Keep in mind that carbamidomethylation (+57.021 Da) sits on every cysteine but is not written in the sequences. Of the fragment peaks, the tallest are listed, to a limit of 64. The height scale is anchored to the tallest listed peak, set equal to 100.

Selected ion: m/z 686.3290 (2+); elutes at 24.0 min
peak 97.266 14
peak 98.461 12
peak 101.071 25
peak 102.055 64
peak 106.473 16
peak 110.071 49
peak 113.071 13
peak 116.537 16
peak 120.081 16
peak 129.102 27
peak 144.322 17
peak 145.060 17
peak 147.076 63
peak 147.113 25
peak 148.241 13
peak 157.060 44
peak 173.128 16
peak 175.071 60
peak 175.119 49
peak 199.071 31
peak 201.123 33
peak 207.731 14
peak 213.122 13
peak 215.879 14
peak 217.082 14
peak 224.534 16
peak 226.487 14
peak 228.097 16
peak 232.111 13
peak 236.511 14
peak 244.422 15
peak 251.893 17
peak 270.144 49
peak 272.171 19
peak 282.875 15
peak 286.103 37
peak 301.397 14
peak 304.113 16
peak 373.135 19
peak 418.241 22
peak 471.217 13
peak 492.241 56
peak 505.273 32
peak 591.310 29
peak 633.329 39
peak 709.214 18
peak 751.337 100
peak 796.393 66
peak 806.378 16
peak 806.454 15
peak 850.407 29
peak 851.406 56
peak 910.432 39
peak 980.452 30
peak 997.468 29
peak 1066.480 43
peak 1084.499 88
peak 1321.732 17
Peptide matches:
1. SSISSNYQSGSVR | secure, 99%
Modifications: none; Precursor error: +0.6 ppm; Intensity explained: 38%; Cleavages seen: 9 of 12; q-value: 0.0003; Protein match: MTSS I-BAR domain containing 1 (mtss1, A0A671UKT0); Protein positions: 271-283; Protein's organism: Sparus aurata; Observed mass: 1370.643 Da; Residues the ladder does not order: G10-V12
Ions assigned: immonium Q = 101.071 | a2 = 147.076 | b2-H2O = 157.060 | b2 = 175.071 | y1 = 175.119 | b3-H2O = 270.144 | y4 = 418.241 | y5 = 505.273 | y6 = 633.329 | y7 = 796.393 | y8 = 910.432 | y9 = 997.468 | y10-H2O = 1066.480 | y10 = 1084.499

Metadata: Sample: Sparus aurata. Recorded for this sample: material: skin mucus; treatment: hypoxia. Protein digestion was performed with trypsin. Note that the instrument was Q Exactive.